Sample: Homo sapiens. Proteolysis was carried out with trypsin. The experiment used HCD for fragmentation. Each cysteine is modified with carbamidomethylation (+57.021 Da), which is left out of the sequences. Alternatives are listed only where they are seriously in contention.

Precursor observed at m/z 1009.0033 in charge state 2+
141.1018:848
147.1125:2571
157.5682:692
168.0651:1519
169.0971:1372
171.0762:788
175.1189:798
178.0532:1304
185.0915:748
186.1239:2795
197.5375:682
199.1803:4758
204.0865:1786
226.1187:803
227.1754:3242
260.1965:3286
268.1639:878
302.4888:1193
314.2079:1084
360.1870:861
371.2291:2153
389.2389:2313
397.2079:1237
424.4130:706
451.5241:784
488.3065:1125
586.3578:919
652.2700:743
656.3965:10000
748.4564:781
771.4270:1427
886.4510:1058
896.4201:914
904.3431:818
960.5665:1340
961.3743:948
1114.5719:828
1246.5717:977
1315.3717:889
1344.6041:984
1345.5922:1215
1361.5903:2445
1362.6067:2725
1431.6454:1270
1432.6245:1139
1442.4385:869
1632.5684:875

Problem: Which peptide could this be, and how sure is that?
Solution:
  LISSGKSDDEVDDPAVELK, near certain

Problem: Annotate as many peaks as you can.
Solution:
y6+ 656.40
a2+ 199.18
y2+ 260.20
b2+ 227.18
GK internal 186.12
y1+ 147.11
b13+ 1361.59
y3+ 389.24
y3-H2O+ 371.23
y7+ 771.43
PA internal 169.10
y13+ 1431.65
PAVE internal 397.21
y4+ 488.31
b3+ 314.21
y8+ 886.45
y12+ 1344.60
b12+ 1246.57
b6+ 586.36
PAV internal 268.16
SSGK internal 360.19
PA-CO internal 141.10
y10+ 1114.57

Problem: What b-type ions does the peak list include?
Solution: b2, b3, b6, b12 and b13.

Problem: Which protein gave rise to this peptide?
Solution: Collagen alpha-3(VI) chain (COL6A3, P12111), residues 1342 to 1360.

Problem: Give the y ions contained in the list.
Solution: y1, y2, y3, y4, y6, y7, y8, y10, y12 and y13.

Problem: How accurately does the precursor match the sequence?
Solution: The calculated m/z equals 1009.0022; accordingly, the error equals +1.1 ppm.